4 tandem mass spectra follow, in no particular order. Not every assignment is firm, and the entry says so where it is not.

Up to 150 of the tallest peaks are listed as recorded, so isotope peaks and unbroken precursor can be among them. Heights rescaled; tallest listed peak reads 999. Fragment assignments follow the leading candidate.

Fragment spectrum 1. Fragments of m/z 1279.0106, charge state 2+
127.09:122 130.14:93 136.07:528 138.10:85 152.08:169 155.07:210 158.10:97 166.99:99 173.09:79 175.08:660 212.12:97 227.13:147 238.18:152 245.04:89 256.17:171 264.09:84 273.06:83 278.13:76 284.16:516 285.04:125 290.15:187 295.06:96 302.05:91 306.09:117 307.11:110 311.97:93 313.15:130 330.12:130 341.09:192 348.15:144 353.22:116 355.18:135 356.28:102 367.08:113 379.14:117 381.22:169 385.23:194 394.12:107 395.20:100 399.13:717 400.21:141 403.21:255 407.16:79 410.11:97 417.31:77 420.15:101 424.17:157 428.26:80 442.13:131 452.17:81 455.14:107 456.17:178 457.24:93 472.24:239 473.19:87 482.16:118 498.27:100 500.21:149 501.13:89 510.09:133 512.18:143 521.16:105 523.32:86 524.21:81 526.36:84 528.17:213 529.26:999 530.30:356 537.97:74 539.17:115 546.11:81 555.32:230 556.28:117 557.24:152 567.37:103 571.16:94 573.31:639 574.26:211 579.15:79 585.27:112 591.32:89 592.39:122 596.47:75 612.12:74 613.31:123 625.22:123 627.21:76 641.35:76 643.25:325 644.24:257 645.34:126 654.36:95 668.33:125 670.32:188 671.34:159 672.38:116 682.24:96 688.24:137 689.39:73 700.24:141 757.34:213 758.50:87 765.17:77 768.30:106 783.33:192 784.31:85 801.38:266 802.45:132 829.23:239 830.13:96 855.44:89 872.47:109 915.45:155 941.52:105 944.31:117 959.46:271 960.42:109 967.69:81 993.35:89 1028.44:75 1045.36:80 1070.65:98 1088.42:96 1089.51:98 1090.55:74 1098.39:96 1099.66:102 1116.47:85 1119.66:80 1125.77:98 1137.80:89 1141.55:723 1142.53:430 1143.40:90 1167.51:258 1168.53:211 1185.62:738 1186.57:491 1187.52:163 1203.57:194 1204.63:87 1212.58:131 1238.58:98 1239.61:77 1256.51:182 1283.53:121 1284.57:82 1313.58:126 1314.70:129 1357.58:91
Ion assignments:
* 529.26 = a6
* 1185.62 = y11-H3PO4
* 175.08 = y1
* 573.31 = y5-H3PO4
* 959.46 = y9-H3PO4 or a10
* 801.38 = b8 or y7-H3PO4
* 403.21 = y3
* 472.24 = y4-H3PO4
* 574.26 = y5-H3PO4 M+1
* 1203.57 = b12
* 783.33 = b8-H2O
* 290.15 = y2
* 1256.51 = b13-H2O or y12-H3PO4
* 256.17 = b3
* 424.17 = b5-H2O
* 238.18 = b3-H2O
* 557.24 = b6
* 442.13 = b5
* 313.15 = b4
* 668.33 = b7-H2O
* 1283.53 = y11
* 539.17 = b6-H2O
* 872.47 = y8-H3PO4
* 473.19 = y4-H3PO4 M+1
* 1204.63 = b12 M+1
* 784.31 = b8-H2O M+1
* 1284.57 = y11 M+1
Hits: {"TGPGEDEDGEDTAPESALDTS[+79.9663]LDR": 0.90, "TGPGEDEDGEDTAPESALDT[+79.9663]SLDR": 0.10}
Chemical formula: C98H154N27O51P | Calculated mass: 2556.0025 Da | Error: +1.6 ppm | Backbone bonds with an ion: 9 of 23 | Organism: Mus musculus

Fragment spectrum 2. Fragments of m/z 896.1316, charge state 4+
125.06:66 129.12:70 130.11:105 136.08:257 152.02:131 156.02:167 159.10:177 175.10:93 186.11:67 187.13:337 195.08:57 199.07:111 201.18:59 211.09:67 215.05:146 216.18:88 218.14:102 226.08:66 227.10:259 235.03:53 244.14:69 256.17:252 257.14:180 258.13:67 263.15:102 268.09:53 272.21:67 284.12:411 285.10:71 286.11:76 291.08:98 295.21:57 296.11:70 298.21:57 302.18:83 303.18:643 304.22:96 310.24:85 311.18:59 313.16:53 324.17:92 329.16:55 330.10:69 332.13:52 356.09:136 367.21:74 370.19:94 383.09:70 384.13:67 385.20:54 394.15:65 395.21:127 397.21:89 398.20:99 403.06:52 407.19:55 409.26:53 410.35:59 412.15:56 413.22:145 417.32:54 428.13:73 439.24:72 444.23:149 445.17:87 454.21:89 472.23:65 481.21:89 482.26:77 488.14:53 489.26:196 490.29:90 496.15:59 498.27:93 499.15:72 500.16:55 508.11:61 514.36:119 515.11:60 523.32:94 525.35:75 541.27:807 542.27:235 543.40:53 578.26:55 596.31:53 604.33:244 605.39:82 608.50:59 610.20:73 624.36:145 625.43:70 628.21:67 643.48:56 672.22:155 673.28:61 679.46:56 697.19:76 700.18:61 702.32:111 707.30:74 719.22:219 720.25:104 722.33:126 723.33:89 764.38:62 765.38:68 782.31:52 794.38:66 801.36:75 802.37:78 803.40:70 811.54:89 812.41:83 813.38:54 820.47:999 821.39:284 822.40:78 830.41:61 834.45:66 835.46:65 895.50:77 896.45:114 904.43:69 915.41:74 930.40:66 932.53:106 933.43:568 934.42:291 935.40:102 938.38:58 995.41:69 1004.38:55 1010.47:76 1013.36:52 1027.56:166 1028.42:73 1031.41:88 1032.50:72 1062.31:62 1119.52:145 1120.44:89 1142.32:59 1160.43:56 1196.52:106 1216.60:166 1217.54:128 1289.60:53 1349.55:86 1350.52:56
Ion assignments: nothing assigned
Hits: unknown

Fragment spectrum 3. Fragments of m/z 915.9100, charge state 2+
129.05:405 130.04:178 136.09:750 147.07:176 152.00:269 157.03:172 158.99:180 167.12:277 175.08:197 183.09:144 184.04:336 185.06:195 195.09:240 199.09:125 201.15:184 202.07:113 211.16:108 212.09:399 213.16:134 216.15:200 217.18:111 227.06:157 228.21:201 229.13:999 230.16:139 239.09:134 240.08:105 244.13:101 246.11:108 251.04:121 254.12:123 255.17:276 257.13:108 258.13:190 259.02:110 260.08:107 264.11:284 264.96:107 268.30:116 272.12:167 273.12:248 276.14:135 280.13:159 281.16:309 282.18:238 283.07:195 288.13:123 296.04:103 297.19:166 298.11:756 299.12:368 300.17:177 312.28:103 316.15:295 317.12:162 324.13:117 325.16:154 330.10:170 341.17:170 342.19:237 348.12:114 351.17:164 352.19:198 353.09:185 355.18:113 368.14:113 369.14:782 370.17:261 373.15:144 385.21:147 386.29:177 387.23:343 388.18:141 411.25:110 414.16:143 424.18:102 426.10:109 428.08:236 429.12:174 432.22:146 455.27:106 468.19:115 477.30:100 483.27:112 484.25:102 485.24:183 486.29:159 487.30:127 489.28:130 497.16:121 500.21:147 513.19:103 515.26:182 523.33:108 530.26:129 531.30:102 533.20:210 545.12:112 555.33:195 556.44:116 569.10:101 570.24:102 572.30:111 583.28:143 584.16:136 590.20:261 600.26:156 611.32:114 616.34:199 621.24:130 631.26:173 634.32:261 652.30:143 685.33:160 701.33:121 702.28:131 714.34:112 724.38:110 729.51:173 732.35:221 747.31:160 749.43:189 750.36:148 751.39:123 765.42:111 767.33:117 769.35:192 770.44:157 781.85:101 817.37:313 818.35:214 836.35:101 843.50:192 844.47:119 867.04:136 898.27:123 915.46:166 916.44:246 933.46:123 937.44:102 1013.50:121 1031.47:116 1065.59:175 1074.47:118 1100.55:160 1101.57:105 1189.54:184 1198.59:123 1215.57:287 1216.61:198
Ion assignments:
* 229.13 = b2
* 369.14 = b4-H2O
* 298.11 = b3-H2O
* 129.05 = y1-H2O
* 212.09 = b2-NH3
* 387.23 = b4
* 316.15 = b3
* 634.32 = y6-H3PO4
* 732.35 = y6
* 533.20 = y5-H3PO4
* 216.15 = y2-H3PO4
* 201.15 = a2
* 147.07 = y1
* 631.26 = y5
* 685.33 = b7-NH3
* 500.21 = b5
* 432.22 = y4-H3PO4
* 702.28 = b7
* 530.26 = y4
* 288.13 = a3
* 1031.47 = y10-H3PO4
* 483.27 = b5-NH3
* 211.16 = b2-H2O
Hits: {"NNSAIDSGINLTTDTS[+79.9663]K": 0.85, "NNSAIDSGINLTTDT[+79.9663]SK": 0.10}
Chemical formula: C70H120N21O34P | Calculated mass: 1829.8044 Da | Error: +0.6 ppm | Backbone bonds with an ion: 9 of 16 | Organism: Mus musculus

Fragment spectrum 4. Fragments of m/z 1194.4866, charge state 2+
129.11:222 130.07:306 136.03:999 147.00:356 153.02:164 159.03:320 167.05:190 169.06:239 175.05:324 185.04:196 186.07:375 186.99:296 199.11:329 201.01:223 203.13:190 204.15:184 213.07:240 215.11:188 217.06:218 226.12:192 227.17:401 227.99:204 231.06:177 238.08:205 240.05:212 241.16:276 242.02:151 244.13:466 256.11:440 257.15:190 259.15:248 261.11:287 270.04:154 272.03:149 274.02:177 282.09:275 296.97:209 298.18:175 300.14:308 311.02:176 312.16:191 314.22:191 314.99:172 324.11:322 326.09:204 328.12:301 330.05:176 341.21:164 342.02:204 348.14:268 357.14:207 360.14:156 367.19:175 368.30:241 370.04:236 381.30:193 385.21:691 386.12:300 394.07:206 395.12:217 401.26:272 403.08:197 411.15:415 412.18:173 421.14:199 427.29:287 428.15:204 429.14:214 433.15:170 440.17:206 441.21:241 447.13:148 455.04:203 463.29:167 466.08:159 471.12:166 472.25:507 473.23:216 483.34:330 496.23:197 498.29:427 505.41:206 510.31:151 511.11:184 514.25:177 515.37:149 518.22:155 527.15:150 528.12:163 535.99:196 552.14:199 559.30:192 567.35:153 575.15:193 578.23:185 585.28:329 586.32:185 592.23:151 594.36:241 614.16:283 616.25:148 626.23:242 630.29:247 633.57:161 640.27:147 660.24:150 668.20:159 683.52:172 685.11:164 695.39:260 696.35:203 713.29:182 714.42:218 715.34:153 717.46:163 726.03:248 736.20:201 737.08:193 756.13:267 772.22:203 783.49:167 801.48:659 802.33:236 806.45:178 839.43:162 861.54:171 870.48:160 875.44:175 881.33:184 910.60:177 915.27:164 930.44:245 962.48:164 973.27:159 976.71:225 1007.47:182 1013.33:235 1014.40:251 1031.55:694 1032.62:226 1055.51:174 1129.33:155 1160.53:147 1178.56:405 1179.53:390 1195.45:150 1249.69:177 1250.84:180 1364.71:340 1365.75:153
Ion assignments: nothing assigned
Hits: unassigned

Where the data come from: The origin of the sample is Mus musculus. Note that the instrument was Orbitrap Fusion Lumos. Fragment tolerance: 0.5 m/z.